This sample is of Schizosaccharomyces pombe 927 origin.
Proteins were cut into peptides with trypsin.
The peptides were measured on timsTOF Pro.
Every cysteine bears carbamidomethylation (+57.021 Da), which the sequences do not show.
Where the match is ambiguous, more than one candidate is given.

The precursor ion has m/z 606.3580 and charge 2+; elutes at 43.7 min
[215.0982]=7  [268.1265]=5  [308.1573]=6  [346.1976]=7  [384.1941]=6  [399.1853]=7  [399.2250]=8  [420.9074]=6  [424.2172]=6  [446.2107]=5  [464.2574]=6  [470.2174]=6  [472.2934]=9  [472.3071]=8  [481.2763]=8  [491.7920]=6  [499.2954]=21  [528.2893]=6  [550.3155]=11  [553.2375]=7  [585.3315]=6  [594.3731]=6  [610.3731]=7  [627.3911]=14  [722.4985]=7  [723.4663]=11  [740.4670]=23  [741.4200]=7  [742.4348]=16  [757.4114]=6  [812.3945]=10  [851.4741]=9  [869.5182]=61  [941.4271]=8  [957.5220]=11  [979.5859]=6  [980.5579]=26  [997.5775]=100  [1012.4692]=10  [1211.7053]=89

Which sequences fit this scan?
TIQEIRPNLK (0.99)

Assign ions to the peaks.
y_8 at 997.58, precursor at 1211.71, y_7 at 869.52, y_8-NH3 at 980.56, y_6 at 740.47, y_8^2 at 499.30, y_5 at 627.39, y_5-NH3 at 610.37, b_6 at 741.42, y_8-H2O at 979.59, b_5 at 585.33

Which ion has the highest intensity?
m/z 997.5775 = y_8; the last 8 residues (QEIRPNLK), charge 1+.

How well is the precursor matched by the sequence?
Theory gives m/z 606.3590; the error is then -1.6 ppm.

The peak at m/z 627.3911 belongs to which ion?
m/z 627.3911: y_5, the last 5 residues (RPNLK), charge 1+.

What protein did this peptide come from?
Long-chain-fatty-acid--CoA ligase 1 (lcf1, O60135), residues 208 to 217.